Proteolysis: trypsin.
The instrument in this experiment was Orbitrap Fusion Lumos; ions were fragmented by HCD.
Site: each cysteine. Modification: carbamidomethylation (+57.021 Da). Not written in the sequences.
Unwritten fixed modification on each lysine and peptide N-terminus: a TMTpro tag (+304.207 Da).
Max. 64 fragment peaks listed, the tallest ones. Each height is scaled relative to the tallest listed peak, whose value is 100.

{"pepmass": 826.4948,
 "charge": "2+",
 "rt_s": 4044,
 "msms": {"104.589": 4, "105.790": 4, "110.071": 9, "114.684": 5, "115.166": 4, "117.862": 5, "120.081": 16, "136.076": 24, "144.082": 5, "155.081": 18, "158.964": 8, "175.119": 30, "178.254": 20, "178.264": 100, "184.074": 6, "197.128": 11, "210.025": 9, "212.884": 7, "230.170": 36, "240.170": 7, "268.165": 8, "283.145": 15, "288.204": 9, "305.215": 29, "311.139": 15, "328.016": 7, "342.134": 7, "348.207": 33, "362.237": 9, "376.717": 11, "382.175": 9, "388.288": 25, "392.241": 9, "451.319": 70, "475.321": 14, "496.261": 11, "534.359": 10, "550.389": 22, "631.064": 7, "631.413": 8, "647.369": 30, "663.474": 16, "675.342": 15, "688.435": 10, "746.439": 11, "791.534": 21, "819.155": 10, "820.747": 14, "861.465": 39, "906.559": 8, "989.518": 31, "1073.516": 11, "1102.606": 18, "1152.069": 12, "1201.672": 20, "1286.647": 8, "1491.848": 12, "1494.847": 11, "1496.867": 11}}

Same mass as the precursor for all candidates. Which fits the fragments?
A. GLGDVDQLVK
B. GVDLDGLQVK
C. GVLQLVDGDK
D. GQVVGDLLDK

Answer: A
Matches among the b and y ions: 13 for A, 7 for B, 3 for C and 4 for D.

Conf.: very strong, 99%
Peak identities:
305.215  cleaved tag
362.237  b1
451.319  y1
475.321  b2
550.389  y2
647.369  b4
663.474  y3
746.439  b5
791.534  y4
861.465  b6
906.559  y5
989.518  b7
1102.606  b8
1201.672  b9